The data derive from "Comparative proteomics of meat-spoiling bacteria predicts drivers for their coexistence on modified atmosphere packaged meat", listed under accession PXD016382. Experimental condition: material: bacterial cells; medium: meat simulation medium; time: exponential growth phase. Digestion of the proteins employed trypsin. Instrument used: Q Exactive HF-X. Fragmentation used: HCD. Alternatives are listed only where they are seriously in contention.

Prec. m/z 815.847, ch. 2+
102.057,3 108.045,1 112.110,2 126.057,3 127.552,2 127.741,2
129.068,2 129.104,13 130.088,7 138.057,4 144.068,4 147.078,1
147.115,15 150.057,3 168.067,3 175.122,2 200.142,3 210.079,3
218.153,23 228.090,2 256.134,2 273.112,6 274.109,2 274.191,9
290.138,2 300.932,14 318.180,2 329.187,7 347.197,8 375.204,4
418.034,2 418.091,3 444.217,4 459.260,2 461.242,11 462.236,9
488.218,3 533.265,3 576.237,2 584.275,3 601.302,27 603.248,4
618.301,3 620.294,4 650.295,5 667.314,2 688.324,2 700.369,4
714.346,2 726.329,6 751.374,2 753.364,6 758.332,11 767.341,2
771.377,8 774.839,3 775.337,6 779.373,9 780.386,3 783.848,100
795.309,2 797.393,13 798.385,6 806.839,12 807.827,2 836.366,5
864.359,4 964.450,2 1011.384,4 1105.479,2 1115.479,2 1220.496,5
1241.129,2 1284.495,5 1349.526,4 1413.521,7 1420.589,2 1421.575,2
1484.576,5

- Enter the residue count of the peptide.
  Number of residues: 14.

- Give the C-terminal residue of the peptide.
  Lysine, i.e. K.

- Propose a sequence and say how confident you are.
  DTDRDNFM[Oxidation]SADEAK (confidence 99%)

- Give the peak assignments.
  imm(E) 102.06; y1-H2O 129.10; y1-NH3 130.09; y1 147.12; y2-H2O 200.14; y2 218.15; int(SAD) 274.11; y3-H2O 329.19; y3 347.20; y4-H2O 444.22; b4 488.22; y5 533.27; b10-H2O(2+) 576.24; b5 603.25; y6 620.29; y11(2+) 650.30; y13-CH4SO(2+) 726.33; y13(2+) 758.33; y7 767.34; p-CH4SO(2+) 783.85; p-H2O(2+) 806.84; a7 836.37; b7 864.36; y9-CH4SO 964.45; b8 1011.38; b11-CH4SO 1220.50; b11 1284.50; b12 1413.52; b13 1484.58

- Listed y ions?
  y1, y2, y3, y5, y6, y7, y11 and y13.

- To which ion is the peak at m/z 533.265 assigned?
  m/z: 533.265 | Ion: y5 | Description: the last 5 residues (ADEAK), charge 1+